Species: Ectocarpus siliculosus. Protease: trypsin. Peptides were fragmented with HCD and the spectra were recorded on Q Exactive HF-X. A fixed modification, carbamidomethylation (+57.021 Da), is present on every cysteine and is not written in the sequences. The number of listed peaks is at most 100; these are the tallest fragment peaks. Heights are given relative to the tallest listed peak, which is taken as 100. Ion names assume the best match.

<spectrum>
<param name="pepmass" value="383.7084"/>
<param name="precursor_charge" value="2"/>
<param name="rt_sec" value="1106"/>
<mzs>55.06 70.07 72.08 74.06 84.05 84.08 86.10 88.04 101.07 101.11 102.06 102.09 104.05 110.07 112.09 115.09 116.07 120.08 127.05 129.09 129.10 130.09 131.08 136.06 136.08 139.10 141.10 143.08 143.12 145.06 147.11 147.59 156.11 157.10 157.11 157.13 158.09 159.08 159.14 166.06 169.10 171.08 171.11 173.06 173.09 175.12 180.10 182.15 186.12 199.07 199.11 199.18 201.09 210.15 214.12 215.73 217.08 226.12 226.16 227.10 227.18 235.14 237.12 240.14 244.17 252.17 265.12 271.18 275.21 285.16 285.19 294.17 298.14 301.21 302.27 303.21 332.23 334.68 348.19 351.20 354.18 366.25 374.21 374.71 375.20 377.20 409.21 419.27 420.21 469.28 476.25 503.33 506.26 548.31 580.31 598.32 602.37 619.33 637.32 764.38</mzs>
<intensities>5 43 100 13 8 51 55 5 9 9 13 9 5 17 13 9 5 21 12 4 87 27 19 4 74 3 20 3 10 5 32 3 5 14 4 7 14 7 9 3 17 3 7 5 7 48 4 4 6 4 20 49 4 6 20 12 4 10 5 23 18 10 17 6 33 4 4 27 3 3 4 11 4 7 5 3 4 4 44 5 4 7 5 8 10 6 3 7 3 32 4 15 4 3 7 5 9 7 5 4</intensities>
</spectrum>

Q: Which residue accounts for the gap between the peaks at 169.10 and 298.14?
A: Gap: 129.04 | Match: glutamate (E) | Residue mass: 129.04

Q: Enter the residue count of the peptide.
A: Number of residues: 7.

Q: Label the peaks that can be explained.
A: 70.07 (immonium P); 84.05 (immonium E-18); 84.08 (immonium K-17); 101.07 (immonium Q); 101.11 (immonium K); 102.06 (immonium E); 129.10 (y1-18); 130.09 (y1-17); 141.10 (a2); 147.11 (y1); 169.10 (b2); 226.16 (y2-18); 235.14 (y4(2+)); 244.17 (y2); 298.14 (b3); 348.19 (y6(2+)); 374.71 (p-18(2+)); 469.28 (y4); 580.31 (y5-18); 598.32 (y5)

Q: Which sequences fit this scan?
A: APEPQPK [90%]

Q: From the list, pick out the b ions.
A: b2 and b3.

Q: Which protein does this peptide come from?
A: Uncharacterized protein (Esi_0010_0114, D8LC15), residues 117 to 123.

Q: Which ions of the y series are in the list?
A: y1, y2, y4, y5 and y6.

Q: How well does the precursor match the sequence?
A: A theoretical m/z of 383.7083 puts the error at +0.2 ppm.